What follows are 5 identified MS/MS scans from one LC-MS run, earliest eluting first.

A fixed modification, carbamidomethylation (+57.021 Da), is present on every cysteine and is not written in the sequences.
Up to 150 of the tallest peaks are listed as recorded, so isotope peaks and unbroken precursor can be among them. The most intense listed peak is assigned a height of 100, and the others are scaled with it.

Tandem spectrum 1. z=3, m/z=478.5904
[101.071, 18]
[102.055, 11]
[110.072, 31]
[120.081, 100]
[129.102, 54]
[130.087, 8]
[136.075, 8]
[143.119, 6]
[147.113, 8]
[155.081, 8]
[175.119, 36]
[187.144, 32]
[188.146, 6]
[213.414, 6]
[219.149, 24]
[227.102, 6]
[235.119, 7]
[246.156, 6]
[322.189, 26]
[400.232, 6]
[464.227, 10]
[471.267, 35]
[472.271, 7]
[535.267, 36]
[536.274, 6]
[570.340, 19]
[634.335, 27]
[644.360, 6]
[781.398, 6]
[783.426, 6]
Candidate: QKAPEVFVAM[+15.9949]AAR
Confidence: secure, 99%
Other possibilities: n/a
Formula: C63H104N18O18S | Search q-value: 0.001
Interpreted peaks: 175.119 (y1), 246.156 (y2), 464.227 (y4), 535.267 (y5), 634.335 (y6), 781.398 (y7), 400.232 (y4-CH4SO), 471.267 (y5-CH4SO), 120.081 (b2-H2O 2+), 101.071 (a1), 227.102 (int PE), 102.055 (immonium E), 472.271 (y5-CH4SO isotope), 536.274 (y5 isotope)

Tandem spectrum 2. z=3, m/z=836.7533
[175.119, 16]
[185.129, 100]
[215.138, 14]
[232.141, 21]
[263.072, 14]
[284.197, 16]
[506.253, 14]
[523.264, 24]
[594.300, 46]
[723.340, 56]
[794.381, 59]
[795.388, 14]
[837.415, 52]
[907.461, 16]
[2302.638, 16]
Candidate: IAVPNKGSLSETAADM[+15.9949]LAEAGYAGR
Confidence: probable, 90%
Other possibilities: n/a
Formula: C106H174N30O38S | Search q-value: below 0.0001
Interpreted peaks: 175.119 (y1), 232.141 (y2), 523.264 (y5), 594.300 (y6), 723.340 (y7), 794.381 (y8), 907.461 (y9), 185.129 (b2), 284.197 (b3), 263.072 (int DM[+15.9949]), 795.388 (y8 isotope)

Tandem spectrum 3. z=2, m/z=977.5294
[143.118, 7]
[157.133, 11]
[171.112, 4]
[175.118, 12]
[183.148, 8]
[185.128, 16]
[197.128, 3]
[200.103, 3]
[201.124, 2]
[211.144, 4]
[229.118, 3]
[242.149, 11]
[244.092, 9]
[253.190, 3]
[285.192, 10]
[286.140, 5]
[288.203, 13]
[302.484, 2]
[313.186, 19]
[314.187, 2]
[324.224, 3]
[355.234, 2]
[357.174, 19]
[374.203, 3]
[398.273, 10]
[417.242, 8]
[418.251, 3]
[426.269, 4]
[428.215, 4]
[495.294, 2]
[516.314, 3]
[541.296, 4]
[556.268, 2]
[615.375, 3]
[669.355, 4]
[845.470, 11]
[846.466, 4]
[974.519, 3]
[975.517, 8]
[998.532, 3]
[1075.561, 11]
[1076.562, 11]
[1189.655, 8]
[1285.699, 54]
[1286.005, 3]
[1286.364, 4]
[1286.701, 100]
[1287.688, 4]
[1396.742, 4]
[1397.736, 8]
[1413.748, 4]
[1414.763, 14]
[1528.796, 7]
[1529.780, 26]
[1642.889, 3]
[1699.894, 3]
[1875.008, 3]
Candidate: LAAGLDQPLTETEVVELR
Confidence: secure, 98%
Other possibilities: n/a
Formula: C85H144N22O30 | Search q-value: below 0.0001
Interpreted peaks: 175.118 (y1), 288.203 (y2), 417.242 (y3), 516.314 (y4), 615.375 (y5), 845.470 (y7), 974.519 (y8), 1075.561 (y9), 1285.699 (y11), 1413.748 (y12), 1528.796 (y13), 185.128 (b2), 313.186 (b4), 426.269 (b5), 541.296 (b6), 669.355 (b7), 1396.742 (y12-NH3), 157.133 (a2), 285.192 (a4), 398.273 (a5), 200.103 (int AAG), 242.149 (int AGL), 286.140 (int GLD), 357.174 (int LDQ), 314.187 (b4 isotope), 846.466 (y7 isotope), 1076.562 (y9 isotope)

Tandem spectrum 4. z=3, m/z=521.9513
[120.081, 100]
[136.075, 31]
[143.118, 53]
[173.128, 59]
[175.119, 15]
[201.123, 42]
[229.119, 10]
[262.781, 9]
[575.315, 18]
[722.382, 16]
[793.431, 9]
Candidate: SIVESIAAAFAETVR
Confidence: probable, 90%
Other possibilities: n/a
Formula: C69H114N18O23 | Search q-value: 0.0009
Interpreted peaks: 175.119 (y1), 575.315 (y5), 722.382 (y6), 201.123 (b2), 173.128 (a2), 229.119 (int VE), 120.081 (immonium F)

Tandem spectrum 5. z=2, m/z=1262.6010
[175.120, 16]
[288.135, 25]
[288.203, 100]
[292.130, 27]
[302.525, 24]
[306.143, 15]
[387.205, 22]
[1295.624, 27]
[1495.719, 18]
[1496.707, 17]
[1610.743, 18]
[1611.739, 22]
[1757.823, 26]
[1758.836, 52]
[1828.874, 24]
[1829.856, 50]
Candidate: FASVYQAFDSLEDFESAITDLR
Confidence: probable, 90%
Other possibilities: n/a
Formula: C114H166N26O39 | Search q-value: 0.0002
Interpreted peaks: 175.120 (y1), 288.203 (y2), 1295.624 (y11), 1495.719 (y13), 1610.743 (y14), 1757.823 (y15), 1828.874 (y16), 306.143 (b3), 288.135 (b3-H2O), 387.205 (b4-H2O), 292.130 (int YQ), 1611.739 (y14 isotope), 1758.836 (y15 isotope)

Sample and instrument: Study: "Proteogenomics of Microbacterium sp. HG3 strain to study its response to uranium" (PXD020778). Organism(s): Microbacterium sp. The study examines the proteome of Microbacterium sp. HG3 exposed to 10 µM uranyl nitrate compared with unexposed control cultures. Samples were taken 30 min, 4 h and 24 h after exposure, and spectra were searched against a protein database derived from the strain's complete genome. Sample conditions: strain: HG3. Proteins were proteolysed with trypsin. Acquisition instrument: Q Exactive HF.